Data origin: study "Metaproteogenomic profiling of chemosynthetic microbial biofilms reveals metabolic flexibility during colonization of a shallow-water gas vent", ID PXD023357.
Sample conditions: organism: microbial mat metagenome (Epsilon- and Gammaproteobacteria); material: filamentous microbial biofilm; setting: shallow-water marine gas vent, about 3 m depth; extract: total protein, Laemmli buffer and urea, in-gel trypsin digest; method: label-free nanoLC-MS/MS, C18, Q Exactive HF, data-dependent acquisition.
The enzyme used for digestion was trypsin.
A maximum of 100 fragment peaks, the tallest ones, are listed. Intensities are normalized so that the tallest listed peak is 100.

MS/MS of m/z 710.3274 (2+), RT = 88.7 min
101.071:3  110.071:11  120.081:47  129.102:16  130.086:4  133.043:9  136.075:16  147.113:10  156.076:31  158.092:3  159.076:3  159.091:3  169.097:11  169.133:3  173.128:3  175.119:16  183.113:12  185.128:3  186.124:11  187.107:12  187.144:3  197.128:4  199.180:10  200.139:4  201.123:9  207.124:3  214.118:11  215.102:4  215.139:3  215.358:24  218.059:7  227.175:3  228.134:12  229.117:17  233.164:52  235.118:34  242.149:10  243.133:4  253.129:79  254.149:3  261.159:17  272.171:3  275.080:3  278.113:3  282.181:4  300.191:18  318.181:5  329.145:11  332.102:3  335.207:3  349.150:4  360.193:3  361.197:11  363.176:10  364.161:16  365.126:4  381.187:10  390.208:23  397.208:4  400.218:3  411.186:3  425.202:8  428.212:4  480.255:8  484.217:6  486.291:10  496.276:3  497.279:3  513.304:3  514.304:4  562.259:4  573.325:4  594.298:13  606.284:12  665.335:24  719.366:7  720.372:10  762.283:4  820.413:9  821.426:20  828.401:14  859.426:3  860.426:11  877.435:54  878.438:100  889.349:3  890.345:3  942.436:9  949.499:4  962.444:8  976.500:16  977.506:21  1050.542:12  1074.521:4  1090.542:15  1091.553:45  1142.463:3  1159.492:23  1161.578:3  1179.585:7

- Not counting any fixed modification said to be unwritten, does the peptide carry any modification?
  Yes, this peptide carries carbamidomethylation on C4.

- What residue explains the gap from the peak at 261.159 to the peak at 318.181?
  gap=57.022; residue=glycine (G); residue mass=57.021

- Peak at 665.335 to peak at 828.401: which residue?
  The gap is 163.066, which matches tyrosine (Y), residue mass 163.063.

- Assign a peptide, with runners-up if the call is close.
  LFGC[Carbamidomethyl]NYANVQPH, 99%

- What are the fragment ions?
  101.071: imm Q
110.071: imm H
120.081: imm F
133.043: imm C(cam)
136.075: imm Y
156.076: y1
233.164: a2
235.118: y2-H2O
253.129: y2
261.159: b2
318.181: b3
332.102: int GC[Carbamidomethyl]N
349.150: int NYA
363.176: y3-H2O
364.161: y3-NH3
365.126: int FGC[Carbamidomethyl]
381.187: y3
480.255: y4
594.298: y5
665.335: y6
828.401: y7
942.436: y8
1142.463: y10-NH3
1159.492: y10

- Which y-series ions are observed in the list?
  y1, y2, y3, y4, y5, y6, y7, y8 and y10.

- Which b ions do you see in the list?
  b2 and b3.

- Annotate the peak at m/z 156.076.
  The signal at m/z 156.076 corresponds to y1, namely the last residue (H), charge 1+.

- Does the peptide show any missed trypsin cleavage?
  Missed sites: 0.